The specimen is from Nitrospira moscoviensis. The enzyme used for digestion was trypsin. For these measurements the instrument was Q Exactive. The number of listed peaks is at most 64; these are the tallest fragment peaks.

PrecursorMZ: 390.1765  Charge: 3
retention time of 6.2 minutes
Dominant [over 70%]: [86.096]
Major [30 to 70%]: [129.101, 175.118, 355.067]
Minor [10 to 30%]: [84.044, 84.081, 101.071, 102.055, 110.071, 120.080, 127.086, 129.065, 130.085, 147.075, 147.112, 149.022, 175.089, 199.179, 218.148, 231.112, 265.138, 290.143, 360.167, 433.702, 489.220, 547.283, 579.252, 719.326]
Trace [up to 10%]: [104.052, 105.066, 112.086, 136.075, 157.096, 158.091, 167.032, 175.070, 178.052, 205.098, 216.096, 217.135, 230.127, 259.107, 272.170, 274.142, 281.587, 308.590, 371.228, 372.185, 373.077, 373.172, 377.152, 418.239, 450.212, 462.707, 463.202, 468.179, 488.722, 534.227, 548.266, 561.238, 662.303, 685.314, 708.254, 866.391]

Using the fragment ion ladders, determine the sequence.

Precursor m/z 390.1765, charge 3+, neutral mass 1167.508 Da.

Start at 19.018 (water plus a proton) and follow the y series from the C-terminus:
y1 175.118: +156.100 = R
y2 290.143: +115.025 = D
y3 418.239: +128.096 = K
y4 547.283: +129.044 = E
y5 662.303: +115.020 = D
y6 719.326: +57.023 = G
y7 866.391: +147.065 = F
Last y ion to whole peptide (MH+): 302.12 = residues not identified by this step

These singly charged ions give only part of the sequence: (302.12 Da)FGDEKDR.

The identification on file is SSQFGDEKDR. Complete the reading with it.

The gap of 302.12 is SSQ, calculated 302.123.
Whole peptide: calculated 1167.516 Da, measured 1167.508.

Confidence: 99%
Peak identities:
E-H2O immonium 84.04
K-NH3 immonium 84.08
Q immonium 101.07
E immonium 102.06
R-NH3 immonium 112.09
F immonium 120.08
a2 147.08
y1-NH3 158.09
b2 175.07
y1 175.12
y4-H2O^2+ 265.14
y4^2+ 274.14
y2 290.14
y6^2+ 360.17
y3 418.24
y7^2+ 433.70
y8-H2O^2+ 488.72
y8-NH3^2+ 489.22
y4 547.28
y5 662.30
y6 719.33
y7 866.39